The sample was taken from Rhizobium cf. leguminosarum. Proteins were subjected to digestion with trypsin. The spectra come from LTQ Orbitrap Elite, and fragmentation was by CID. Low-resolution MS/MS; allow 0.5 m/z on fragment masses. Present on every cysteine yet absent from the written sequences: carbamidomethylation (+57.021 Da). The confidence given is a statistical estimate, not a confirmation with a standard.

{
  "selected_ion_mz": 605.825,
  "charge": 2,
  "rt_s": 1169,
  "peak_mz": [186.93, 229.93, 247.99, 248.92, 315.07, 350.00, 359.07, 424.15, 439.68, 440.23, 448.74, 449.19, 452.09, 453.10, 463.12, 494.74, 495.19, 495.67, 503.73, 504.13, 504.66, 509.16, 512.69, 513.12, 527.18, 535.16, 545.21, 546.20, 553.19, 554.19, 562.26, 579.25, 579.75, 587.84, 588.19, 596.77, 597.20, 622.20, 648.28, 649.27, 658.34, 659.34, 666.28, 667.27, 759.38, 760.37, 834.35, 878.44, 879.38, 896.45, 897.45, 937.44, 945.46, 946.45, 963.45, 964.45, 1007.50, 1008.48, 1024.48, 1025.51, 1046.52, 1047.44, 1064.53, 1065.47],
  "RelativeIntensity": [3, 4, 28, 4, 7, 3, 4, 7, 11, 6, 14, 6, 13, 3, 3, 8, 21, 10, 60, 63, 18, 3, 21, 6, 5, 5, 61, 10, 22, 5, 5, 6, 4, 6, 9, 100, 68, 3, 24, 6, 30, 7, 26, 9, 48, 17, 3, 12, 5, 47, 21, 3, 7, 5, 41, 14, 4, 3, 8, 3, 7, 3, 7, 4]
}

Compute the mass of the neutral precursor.
Evaluating 2 × (m/z − 1.00728) gives 1209.635 Da.

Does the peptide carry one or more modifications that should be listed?
No, none.

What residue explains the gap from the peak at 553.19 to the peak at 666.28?
The gap comes to 113.09. The residue that fits is leucine or isoleucine (L/I), residue mass 113.08.

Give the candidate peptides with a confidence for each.
SVQHTLPAETK, probability 0.99

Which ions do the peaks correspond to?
[(247.99, "y2"), (545.21, "y5"), (658.34, "y6"), (759.38, "y7"), (896.45, "y8"), (448.74, "y8++"), (1024.48, "y9"), (512.69, "y9++"), (562.26, "y10++"), (186.93, "b2"), (315.07, "b3"), (452.09, "b4"), (553.19, "b5"), (666.28, "b6"), (834.35, "b8"), (963.45, "b9"), (1064.53, "b10"), (359.07, "y3-H2O"), (527.18, "y5-H2O"), (878.44, "y8-H2O"), (439.68, "y8-H2O++"), (1007.50, "y9-NH3"), (503.73, "y9-H2O++"), (535.16, "b5-H2O"), (648.28, "b6-H2O"), (945.46, "b9-H2O"), (1046.52, "b10-H2O"), (424.15, "a4"), (596.77, "parent-H2O++"), (453.10, "b4 iso1"), (546.20, "y5 iso1"), (554.19, "b5 iso1"), (659.34, "y6 iso1"), (667.27, "b6 iso1"), (760.37, "y7 iso1"), (897.45, "y8 iso1"), (964.45, "b9 iso1"), (1008.48, "y9-NH3 iso1"), (1025.51, "y9 iso1"), (1065.47, "b10 iso1")]

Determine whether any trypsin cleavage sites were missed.
No.